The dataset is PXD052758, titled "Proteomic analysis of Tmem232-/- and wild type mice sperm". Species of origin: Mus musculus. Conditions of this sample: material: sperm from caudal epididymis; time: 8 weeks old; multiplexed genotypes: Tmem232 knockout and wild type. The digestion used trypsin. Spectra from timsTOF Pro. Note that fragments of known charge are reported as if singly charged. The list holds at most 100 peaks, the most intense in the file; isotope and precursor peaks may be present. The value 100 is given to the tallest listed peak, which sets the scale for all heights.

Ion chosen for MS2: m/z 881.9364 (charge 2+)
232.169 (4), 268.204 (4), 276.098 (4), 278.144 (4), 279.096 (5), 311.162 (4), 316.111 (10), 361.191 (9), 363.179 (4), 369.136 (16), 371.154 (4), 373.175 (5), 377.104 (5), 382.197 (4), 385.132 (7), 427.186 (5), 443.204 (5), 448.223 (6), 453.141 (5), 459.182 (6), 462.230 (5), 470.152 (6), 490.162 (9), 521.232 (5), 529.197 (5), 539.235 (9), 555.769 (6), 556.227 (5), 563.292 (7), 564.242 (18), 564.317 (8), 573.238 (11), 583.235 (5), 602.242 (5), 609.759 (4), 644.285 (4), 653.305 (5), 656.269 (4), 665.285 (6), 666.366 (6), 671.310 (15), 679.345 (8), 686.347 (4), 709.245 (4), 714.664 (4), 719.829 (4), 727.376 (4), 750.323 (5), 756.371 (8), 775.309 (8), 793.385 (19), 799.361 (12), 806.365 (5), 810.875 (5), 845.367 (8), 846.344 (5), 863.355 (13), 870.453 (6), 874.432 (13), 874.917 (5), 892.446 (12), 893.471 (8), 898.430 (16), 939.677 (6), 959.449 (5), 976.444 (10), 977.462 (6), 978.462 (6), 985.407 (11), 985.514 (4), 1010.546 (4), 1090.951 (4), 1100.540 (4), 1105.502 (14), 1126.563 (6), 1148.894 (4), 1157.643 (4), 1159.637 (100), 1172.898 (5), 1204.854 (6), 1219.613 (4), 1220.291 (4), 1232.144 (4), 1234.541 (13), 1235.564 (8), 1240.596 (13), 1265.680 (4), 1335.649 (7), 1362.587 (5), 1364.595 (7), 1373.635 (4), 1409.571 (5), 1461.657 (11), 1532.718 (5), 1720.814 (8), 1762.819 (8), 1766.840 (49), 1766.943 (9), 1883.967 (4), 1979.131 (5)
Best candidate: QGQYSPMAIEEQVAVI
Conf.: 60%
Explained peaks: 564.24 b(5)+, 1105.50 b(10)+, 1234.54 b(11)+, 863.36 b(8)+, 1461.66 b(13)+, 976.44 b(9)+, 845.37 b(8)-H2O+, 775.31 b(7)-NH3+, 846.34 b(8)-NH3+, 1362.59 b(12)+, 1532.72 b(14)+